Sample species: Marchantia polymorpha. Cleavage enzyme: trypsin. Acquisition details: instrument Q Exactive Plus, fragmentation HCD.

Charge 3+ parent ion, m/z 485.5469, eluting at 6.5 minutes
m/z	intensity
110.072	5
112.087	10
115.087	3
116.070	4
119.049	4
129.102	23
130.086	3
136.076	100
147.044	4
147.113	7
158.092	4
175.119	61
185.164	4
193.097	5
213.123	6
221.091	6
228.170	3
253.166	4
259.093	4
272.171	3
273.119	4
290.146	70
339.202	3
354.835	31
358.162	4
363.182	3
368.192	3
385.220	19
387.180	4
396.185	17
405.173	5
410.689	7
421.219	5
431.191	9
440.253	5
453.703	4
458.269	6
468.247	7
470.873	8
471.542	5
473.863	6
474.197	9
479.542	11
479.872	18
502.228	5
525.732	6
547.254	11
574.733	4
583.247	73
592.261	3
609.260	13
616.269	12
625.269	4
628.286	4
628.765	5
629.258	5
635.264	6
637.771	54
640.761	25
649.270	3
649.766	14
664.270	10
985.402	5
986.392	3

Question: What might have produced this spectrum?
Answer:
1. YGGDRDRTEDDR 0.99

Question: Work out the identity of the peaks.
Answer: Imm-Y 136.076, b10^2 583.247, y2 290.146, y1 175.119, y11-17^2 637.771, b11^2 640.761, precursor-17^3 479.872, y6^2 396.185, y10-17^2 609.260, precursor-18^3 479.542, b6 664.270, Imm-R-17 112.087, y11^3 431.191, b7^2 410.689, b9^2 525.732, b2 221.091, y5 635.264, a2 193.097, y3 405.173, int DRTE 502.228, y6-18^2 387.180, b10-17^2 574.733, y1-17 158.092, y2-17 273.119, y7^2 453.703